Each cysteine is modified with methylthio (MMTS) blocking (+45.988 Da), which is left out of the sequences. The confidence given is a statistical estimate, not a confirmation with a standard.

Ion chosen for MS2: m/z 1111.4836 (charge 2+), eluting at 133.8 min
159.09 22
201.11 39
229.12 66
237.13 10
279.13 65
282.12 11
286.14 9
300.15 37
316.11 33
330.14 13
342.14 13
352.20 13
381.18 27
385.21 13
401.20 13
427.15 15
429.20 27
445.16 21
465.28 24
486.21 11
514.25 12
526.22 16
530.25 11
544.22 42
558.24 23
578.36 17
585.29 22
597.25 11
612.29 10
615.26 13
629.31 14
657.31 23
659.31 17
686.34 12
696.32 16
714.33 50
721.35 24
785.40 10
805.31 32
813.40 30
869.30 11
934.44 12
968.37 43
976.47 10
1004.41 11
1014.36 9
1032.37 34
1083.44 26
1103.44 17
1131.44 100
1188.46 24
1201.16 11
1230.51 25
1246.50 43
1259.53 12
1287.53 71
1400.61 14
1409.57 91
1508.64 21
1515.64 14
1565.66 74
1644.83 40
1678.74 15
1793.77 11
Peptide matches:
- VEAEDLGVYYCFQGSHVPY: 0.99
Elemental formula: C101H140N22O31S2
Precursor mass error: +1.4 ppm
Explained intensity: 50%
Cleavages seen: 12 of 18
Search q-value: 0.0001
Measured neutral mass: 2220.953 Da
Specificity: one end was not made by the enzyme
Order not fixed by the main ion series: V1-E2, F12-Q13, G14-V17, P18-Y19
What each peak is:
b2 229.12
internal HV 237.13
y2 279.13
internal DLG 286.14
b3 300.15
internal AED 316.11
internal DLGV 385.21
b4 429.20
internal EAED 445.16
b5-H2O 526.22
b5 544.22
a6 629.31
b6 657.31
y6 659.31
a7 686.34
b7-H2O 696.32
b7 714.33
a8 785.40
b8 813.40
y8 934.44
b9 976.47
y9 1083.44
y10 1246.50
y11 1409.57
y12 1508.64
y13 1565.66
y14 1678.74
y15 1793.77

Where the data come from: enzyme=trypsin. Acquisition was done on LTQ Orbitrap Elite.